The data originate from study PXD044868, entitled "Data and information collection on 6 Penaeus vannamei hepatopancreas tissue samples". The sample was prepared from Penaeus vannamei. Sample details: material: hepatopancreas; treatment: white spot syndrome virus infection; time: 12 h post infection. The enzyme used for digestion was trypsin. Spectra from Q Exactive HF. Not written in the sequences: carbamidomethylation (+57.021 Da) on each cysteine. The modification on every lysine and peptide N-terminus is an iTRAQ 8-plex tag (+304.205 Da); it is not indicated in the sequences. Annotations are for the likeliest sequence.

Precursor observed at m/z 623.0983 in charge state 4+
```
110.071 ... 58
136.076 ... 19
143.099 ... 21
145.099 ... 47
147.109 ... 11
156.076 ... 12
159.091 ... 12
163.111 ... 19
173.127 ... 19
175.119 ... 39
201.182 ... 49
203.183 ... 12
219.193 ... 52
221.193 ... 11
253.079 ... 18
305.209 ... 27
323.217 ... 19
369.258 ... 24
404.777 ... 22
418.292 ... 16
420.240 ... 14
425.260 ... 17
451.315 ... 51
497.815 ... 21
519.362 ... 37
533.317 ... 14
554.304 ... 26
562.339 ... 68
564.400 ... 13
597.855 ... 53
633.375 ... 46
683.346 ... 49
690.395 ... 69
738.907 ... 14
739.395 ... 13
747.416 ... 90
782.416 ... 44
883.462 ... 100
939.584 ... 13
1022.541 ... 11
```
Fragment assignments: y1 at 175.119; y3 at 425.260; y4 at 554.304; y5 at 683.346; y6 at 782.416; y7 at 883.462; b1(2+) at 369.258; b2(2+) at 404.777; b3(2+) at 497.815; b4(2+) at 562.339; b5(2+) at 597.855; b6(2+) at 633.375; b7(2+) at 690.395; b8(2+) at 747.416; b8-17(2+) at 738.907; H immonium at 110.071; W immonium at 159.091
Top candidate: KAWEAANNITVEELHR (0.99)
Calculated monoisotopic mass: 2488.3648 Da | Matched intensity: 59% | From protein: Septin (C7M84_019190, A0A3R7PEA4) | Location: 359-374 | Taxon: Penaeus vannamei | Neutral mass: 2488.364 Da | Residues the ladder does not order: L14-H15